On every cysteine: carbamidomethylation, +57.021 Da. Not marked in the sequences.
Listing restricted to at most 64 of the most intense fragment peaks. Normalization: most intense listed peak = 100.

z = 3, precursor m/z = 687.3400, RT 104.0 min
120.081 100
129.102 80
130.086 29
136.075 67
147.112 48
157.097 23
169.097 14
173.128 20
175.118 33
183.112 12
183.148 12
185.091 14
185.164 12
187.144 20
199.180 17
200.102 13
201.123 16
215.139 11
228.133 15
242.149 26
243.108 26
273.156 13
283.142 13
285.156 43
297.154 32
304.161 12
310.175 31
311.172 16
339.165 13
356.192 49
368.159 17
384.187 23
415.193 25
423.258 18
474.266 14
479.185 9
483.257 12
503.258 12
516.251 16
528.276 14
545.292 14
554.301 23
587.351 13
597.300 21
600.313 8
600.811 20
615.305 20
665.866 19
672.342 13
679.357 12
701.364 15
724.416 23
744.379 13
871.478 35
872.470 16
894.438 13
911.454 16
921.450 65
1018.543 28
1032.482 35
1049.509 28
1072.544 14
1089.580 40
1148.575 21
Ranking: {"ATNQISPAQ(deam)VQGYFMLYK": "uncertain", "ATNQISPAQVQGYFMLYK selected as M+1": "uncertain"}
Protein: Mitochondrial chaperone BCS1 (BCS1L, Q9Y276); Protein positions: 387-404; Organism: Homo sapiens
Assigned peaks for the first candidate: 120.081: imm(F) | 129.102: y1-H2O | 136.075: imm(Y) | 921.450: y7 | 356.192: internal NQI | 147.112: y1 | 285.156: internal VQG | 1032.482: y8-NH3 | 310.175: y2 | 130.086: y1-NH3 | 1049.509: y8 | 415.193: b4 | 554.301: y4 | 597.300: b6-H2O | 1148.575: y9 | 615.305: b6 | 423.258: y3 | 368.159: internal GYF | 701.364: y5 | 528.276: b5

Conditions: The specimen is from Homo sapiens. Experimental condition: run type: fraction series; strain: HEK293; material: cells; dose: 1 mg peptide; fraction: 06. The proteins had been digested by trypsin. The experiment used HCD for fragmentation.